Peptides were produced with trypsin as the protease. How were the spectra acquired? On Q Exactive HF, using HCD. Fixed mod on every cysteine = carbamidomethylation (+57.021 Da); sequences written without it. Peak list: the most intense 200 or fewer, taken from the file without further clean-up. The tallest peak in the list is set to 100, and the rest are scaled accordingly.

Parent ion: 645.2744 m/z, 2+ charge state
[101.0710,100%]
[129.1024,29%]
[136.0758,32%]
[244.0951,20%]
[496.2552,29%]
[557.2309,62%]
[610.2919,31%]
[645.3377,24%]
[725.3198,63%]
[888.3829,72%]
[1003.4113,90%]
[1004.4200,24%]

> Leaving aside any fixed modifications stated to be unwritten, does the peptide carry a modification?
No.

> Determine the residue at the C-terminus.
That is arginine (R).

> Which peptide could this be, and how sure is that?
- ASQDYDNTGYR, probability 99%

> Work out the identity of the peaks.
  496.2552 y4
  610.2919 y5
  725.3198 y6
  888.3829 y7
  1003.4113 y8
  557.2309 y9-H2O 2+
  101.0710 Imm-Q
  136.0758 Imm-Y
  1004.4200 y8 iso1

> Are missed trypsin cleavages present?
It has none.

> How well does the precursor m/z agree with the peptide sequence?
Referenced to the computed m/z of 645.2733, the error is +1.7 ppm.

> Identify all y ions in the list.
y4, y5, y6, y7 and y8.

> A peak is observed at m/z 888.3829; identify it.
mz=888.3829; ion=y7; description=the last 7 residues (YDNTGYR), charge 1+